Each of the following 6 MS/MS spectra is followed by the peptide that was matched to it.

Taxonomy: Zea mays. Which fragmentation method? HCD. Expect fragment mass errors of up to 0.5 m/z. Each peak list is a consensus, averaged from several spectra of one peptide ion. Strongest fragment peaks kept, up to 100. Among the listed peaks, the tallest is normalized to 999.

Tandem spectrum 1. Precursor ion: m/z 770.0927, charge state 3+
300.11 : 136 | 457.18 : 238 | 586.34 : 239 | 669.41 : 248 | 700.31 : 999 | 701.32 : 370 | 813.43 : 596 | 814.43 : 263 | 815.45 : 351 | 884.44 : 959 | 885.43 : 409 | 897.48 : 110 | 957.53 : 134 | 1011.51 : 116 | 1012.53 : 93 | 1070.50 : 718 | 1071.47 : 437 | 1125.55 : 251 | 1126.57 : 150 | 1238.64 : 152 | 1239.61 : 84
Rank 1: LPIVFVVENNLWAIGMSHIR (strong, 90%)
Modified residues: none
Bonds covered: 8 of 19
Stretches of unproven order: L1-V6, V7-E8, G15-R20
Identified fragments: 669.41: b6, 700.31: y6, 701.32: y6 13C, 813.43: y7, 814.43: y7 13C, 884.44: y8, 885.43: y8 13C, 897.48: b8, 1011.51: b9, 1012.53: b9 13C, 1070.50: y9, 1071.47: y9 13C, 1125.55: b10, 1126.57: b10 13C, 1238.64: b11, 1239.61: b11 13C

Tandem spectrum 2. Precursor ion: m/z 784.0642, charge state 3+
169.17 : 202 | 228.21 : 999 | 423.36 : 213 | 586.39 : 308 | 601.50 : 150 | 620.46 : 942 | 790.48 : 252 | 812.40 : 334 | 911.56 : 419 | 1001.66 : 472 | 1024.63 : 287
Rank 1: M[+15.9949]EPEVPLVIPEVNPEAMANVR (strong, 90%)
Modified residues: oxidation on M1
Bonds covered: 5 of 20
Stretches of unproven order: M1-L7, P10-V12, N13-P14, E15-R21
Identified fragments: 790.48: y7, 812.40: b7, 911.56: b8, 1001.66: y9, 1024.63: b9

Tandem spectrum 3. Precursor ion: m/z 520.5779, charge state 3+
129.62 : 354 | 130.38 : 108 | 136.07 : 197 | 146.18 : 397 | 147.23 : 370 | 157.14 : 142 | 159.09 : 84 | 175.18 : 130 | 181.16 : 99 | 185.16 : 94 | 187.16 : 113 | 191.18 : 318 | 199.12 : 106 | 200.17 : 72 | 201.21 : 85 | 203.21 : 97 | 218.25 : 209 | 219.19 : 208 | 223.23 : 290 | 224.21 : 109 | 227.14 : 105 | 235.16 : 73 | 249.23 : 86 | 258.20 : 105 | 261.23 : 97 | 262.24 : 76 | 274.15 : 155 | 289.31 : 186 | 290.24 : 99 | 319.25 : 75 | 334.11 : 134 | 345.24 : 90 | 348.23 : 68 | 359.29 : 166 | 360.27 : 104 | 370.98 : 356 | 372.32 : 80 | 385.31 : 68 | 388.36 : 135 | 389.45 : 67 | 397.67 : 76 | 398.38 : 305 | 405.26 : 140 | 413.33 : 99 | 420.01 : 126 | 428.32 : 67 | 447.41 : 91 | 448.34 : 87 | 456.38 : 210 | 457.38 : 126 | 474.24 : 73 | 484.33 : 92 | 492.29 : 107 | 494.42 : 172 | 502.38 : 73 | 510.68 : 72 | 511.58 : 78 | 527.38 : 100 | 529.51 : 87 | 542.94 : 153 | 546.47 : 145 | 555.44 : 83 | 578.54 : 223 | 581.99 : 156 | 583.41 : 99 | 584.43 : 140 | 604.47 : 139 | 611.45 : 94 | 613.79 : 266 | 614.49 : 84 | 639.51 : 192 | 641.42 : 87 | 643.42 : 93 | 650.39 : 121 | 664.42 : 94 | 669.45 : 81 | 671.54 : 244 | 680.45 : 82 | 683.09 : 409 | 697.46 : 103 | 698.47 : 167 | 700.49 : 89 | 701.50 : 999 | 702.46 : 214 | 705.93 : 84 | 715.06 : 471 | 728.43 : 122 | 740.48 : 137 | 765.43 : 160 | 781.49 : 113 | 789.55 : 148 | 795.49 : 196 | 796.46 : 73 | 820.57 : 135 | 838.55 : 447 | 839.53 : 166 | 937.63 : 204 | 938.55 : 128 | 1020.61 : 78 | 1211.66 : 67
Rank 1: MSDAAM[+15.9949]VHPSEVAAK (very strong, 99%)
Modified residues: oxidation on M6
Bonds covered: 13 of 14
Stretches of unproven order: S10-E11
Identified fragments: 147.23: y1, 191.18: a2, 201.21: b2-H2O or y2-NH3, 218.25: y2, 289.31: y3, 334.11: b3, 388.36: y4, 405.26: b4, 420.01: y8²⁺, 542.94: y10²⁺, 578.54: y11²⁺, 604.47: y6, 671.54: y13²⁺, 701.50: y7, 702.46: y7 13C, 715.06: y14²⁺, 838.55: y8, 839.53: y8 13C, 937.63: y9, 938.55: y9 13C

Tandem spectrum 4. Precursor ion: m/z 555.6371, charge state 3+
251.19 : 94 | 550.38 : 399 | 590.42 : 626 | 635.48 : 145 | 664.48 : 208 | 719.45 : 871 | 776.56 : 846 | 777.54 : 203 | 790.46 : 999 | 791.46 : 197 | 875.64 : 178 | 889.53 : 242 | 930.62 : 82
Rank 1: LHDIALLVAEEASQR (strong, 90%)
Modified residues: none
Bonds covered: 6 of 14
Stretches of unproven order: L1-H2, D3-A5, E11-R15
Identified fragments: 251.19: b2, 550.38: b5, 590.42: y5, 635.48: a6, 719.45: y6, 776.56: b7 or y14²⁺, 790.46: y7, 791.46: y7 13C, 875.64: b8, 889.53: y8

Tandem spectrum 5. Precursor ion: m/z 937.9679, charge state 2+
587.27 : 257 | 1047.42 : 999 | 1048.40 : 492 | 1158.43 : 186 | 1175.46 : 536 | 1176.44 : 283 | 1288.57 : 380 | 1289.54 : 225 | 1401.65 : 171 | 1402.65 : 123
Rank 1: M[+15.9949]VVQLIQPVAC[+57.0215]EQGMR (strong, 90%)
Modified residues: oxidation on M1 and carbamidomethylation on C11
Bonds covered: 4 of 15
Stretches of unproven order: M1-Q4, P8-R16
Identified fragments: 587.27: b5, 1047.42: y9, 1048.40: y9 13C, 1158.43: y10-NH3, 1175.46: y10, 1176.44: y10 13C, 1288.57: y11, 1289.54: y11 13C, 1401.65: y12, 1402.65: y12 13C

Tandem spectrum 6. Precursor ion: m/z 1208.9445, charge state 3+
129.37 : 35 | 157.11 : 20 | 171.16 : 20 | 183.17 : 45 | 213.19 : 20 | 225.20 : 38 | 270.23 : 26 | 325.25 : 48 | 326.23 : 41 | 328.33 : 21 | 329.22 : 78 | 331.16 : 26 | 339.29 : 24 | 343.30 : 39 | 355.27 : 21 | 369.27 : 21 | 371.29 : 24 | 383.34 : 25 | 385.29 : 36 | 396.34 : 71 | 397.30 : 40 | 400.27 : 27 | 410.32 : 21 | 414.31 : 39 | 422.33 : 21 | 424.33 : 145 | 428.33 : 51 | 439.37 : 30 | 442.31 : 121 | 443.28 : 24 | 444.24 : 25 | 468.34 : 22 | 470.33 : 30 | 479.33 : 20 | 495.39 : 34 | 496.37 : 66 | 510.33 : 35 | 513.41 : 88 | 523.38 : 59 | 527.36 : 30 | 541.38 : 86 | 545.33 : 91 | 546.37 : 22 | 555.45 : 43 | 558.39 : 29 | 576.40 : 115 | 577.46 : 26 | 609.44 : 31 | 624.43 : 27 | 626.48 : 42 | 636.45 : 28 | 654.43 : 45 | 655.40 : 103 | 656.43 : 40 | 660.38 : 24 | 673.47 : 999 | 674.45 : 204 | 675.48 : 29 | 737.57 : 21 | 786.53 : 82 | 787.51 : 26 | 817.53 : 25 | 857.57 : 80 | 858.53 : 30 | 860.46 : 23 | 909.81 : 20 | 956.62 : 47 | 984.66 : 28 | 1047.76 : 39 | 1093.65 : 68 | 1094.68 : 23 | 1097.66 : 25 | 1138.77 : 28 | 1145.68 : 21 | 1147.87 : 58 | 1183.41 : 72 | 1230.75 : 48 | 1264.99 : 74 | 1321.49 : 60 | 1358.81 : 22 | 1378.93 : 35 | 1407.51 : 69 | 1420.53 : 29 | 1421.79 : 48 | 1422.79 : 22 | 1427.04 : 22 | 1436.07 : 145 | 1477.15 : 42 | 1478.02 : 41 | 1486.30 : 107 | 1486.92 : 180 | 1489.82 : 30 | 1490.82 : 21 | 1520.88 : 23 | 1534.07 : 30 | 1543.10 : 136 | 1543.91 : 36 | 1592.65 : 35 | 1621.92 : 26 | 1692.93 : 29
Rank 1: LGVGDVITGGDLYATVFENTLMQHHVALPPGSMGK (very strong, 99%)
Modified residues: none
Bonds covered: 21 of 34
Organism: Zea mays
Stretches of unproven order: L1-G2, G4-D5, Y13-V16, F17-L21, S32-K35
Identified fragments: 171.16: b2, 270.23: b3, 422.33: y4, 424.33: b5-H2O, 442.31: b5, 443.28: b5 13C, 479.33: y5, 513.41: a6, 523.38: b6-H2O, 541.38: b6, 558.39: y6-H2O, 576.40: y6, 577.46: y6 13C, 636.45: b7-H2O, 654.43: b7, 655.40: y7-H2O, 673.47: y7, 674.45: y7 13C, 737.57: b8-H2O, 786.53: y8, 787.51: y8 13C, 857.57: y9, 858.53: y9 13C, 956.62: y10, 984.66: b11, 1047.76: y19²⁺, 1093.65: y11, 1094.68: y11 13C, 1097.66: b12, 1230.75: y12, 1358.81: y13, 1378.93: y25²⁺, 1436.07: y27²⁺, 1486.30: y28²⁺, 1489.82: y14, 1490.82: y14 13C, 1543.10: y29²⁺